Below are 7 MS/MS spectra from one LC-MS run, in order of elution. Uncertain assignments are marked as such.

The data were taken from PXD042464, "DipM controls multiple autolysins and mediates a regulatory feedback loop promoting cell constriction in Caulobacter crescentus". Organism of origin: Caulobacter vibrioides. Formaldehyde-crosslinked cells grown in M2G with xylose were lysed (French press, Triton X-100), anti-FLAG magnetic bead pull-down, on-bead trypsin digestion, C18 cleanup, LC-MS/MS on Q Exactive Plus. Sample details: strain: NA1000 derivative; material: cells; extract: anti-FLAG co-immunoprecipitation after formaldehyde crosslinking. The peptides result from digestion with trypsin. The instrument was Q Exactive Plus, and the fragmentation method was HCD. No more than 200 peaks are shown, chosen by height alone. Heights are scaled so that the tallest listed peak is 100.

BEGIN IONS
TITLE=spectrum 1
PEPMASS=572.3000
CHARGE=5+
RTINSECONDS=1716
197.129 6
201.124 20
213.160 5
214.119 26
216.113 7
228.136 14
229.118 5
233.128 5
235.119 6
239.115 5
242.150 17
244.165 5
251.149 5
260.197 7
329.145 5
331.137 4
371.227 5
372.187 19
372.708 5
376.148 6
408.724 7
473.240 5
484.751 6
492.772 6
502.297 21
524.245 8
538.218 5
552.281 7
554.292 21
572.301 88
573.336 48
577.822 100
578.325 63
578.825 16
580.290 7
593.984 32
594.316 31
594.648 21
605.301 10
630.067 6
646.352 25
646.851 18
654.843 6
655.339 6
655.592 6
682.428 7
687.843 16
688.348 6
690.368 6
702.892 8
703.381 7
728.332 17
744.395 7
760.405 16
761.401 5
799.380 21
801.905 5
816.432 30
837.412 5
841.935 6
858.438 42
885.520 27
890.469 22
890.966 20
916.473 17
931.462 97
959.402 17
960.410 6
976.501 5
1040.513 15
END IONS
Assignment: AGLVVTHDIGDPYDIHPANKQEVGRR
Certainty: 90%
Theoretical neutral mass: 2856.4631 Da; Precursor mass error: +0.2 ppm; Explained intensity: 42%; Precursor neutral mass: 2856.464 Da
Annotated peaks: 372.71 y6++; 577.82 y10++; 646.35 y11++; 702.89 y12++; 760.41 y13++; 841.94 y14++; 890.47 y15++; 593.98 y15+++; 976.50 y17++; 242.15 b3; 572.30 prec^5; 376.15 int. DPY; 578.33 y10++ 13C; 578.83 y10++ 13C2; 594.32 y15+++ 13C; 594.65 y15+++ 13C2; 646.85 y11++ 13C; 890.97 y15++ 13C

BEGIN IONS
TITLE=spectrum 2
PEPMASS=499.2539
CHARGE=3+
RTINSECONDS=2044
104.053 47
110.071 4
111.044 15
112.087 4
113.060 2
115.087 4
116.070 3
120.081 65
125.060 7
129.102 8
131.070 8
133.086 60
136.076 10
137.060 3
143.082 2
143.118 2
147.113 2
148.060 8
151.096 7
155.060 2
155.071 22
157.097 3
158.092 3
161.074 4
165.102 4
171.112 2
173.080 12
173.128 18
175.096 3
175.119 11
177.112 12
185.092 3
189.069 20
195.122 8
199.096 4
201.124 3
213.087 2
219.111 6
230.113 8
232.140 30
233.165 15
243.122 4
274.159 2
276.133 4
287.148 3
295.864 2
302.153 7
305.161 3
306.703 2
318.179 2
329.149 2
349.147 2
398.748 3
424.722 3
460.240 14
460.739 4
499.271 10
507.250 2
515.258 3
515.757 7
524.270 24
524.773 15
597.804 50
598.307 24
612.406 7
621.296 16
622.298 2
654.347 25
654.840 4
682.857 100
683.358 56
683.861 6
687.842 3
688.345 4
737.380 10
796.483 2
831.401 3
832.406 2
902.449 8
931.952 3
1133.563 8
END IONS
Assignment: MGLFQAARPYEGR
Certainty: 99%
Theoretical neutral mass: 1494.7402 Da; Precursor mass error: -0.2 ppm; Explained intensity: 63%; Precursor neutral mass: 1494.740 Da
Annotated peaks: 175.12 y1; 232.14 y2; 621.30 y5; 424.72 y7++; 460.24 y8++; 524.27 y9++; 597.80 y10++; 654.35 y11++; 682.86 y12++; 189.07 b2; 302.15 b3; 158.09 y1-NH3; 902.45 y8-NH3; 515.76 y9-NH3++; 161.07 a2; 274.16 a3; 115.09 int. AA-CO; 143.08 int. AA; 143.12 int. GL-CO; 171.11 int. GL; 276.13 int. FQ; 318.18 int. GLF; 104.05 M immonium; 112.09 R-NH3 immonium; 120.08 F immonium; 136.08 Y immonium; 460.74 y8++ 13C; 524.77 y9++ 13C; 598.31 y10++ 13C; 622.30 y5 13C; 683.36 y12++ 13C; 683.86 y12++ 13C2

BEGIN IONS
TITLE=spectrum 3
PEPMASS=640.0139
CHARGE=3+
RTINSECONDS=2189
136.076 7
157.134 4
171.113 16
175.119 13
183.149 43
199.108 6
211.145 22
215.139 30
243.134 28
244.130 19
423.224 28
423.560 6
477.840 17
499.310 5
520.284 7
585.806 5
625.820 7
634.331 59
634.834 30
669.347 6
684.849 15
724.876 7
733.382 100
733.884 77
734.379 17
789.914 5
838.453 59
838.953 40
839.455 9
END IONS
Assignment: IEPLPTPMAATPAEPARR
Certainty: 99%
Theoretical neutral mass: 1917.0142 Da; Precursor mass error: +2.9 ppm; Explained intensity: 90%; Precursor neutral mass: 1917.020 Da
Annotated peaks: 175.12 y1; 499.31 y4; 520.28 y10++; 585.81 y11++; 634.33 y12++; 684.85 y13++; 733.38 y14++; 789.91 y15++; 838.45 y16++; 243.13 b2; 625.82 y12-NH3++; 724.88 y14-NH3++; 215.14 a2; 171.11 int. PT-CO; 183.15 int. PL-CO; 199.11 int. PT; 211.15 int. PL; 244.13 int. AAT; 634.83 y12++ 13C; 733.88 y14++ 13C; 734.38 y14++ 13C2; 838.95 y16++ 13C; 839.46 y16++ 13C2

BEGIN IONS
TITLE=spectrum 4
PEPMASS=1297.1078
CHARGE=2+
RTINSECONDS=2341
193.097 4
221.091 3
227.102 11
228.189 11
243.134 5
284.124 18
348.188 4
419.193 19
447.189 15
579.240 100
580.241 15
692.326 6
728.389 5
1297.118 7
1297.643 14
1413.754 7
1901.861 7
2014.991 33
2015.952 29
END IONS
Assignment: IEEKEVSKDELLEEDDLPEGYGG
Certainty: 60%
Other candidates: anything else - 40%
Precursor neutral mass: 2592.201 Da
Annotated peaks: 579.24 y6; 692.33 y7; 243.13 b2; 728.39 b6; 1413.75 b12; 1901.86 b16; 2014.99 b17; 193.10 int. GY-CO; 221.09 int. GY; 227.10 int. PE; 284.12 int. PEG; 447.19 int. PEGY; 580.24 y6 13C

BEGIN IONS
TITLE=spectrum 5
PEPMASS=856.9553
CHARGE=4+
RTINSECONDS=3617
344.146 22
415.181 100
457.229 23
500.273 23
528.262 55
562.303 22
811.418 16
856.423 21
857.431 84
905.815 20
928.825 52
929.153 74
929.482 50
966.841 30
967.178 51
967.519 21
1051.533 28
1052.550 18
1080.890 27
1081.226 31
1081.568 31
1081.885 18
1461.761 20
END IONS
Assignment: AIDDLIAGNPDKAEAVKDKPQALGWFVGQVMK
Certainty: 60%
Other candidates: anything else - 40%
Precursor neutral mass: 3423.792 Da
Annotated peaks: 562.30 y5; 1051.53 y9; 928.83 y26+++; 1080.89 y30+++; 415.18 b4; 528.26 b5; 344.15 int. IDD; 457.23 int. IDDL; 929.15 y26+++ 13C; 929.48 y26+++ 13C2; 1081.23 y30+++ 13C; 1081.57 y30+++ 13C2

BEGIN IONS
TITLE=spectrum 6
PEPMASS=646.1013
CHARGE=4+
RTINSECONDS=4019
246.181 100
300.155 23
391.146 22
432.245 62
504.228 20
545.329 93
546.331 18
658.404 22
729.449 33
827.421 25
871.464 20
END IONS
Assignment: IKAELDEAQQLREEAQALLADVK
Certainty: 90%
Theoretical neutral mass: 2580.3759 Da; Precursor mass error: +0.1 ppm; Explained intensity: 86%; Precursor neutral mass: 2580.376 Da
Annotated peaks: 246.18 y2; 432.25 y4; 545.33 y5; 658.40 y6; 729.45 y7; 827.42 b14++; 300.16 int. LAD; 546.33 y5 13C

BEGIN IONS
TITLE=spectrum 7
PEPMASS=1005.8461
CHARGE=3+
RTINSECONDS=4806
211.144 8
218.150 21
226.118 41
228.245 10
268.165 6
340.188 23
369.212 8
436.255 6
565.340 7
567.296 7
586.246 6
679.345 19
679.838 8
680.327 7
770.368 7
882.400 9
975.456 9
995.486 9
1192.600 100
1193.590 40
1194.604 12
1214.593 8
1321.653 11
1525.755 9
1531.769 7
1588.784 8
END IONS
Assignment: FAPQPIMEDALLTGPLEPTNEWYAIAK
Certainty: 60%
Other candidates: anything else - 40%
Precursor neutral mass: 3014.516 Da
Annotated peaks: 218.15 y2; 565.34 y5; 1192.60 y10; 1321.65 y11; 1531.77 y13; 1588.78 y14; 211.14 int. PI; 226.12 int. PQ; 268.17 int. GPL; 340.19 int. PLE; 369.21 int. LTGP; 436.26 int. PQPI; 567.30 int. PQPIM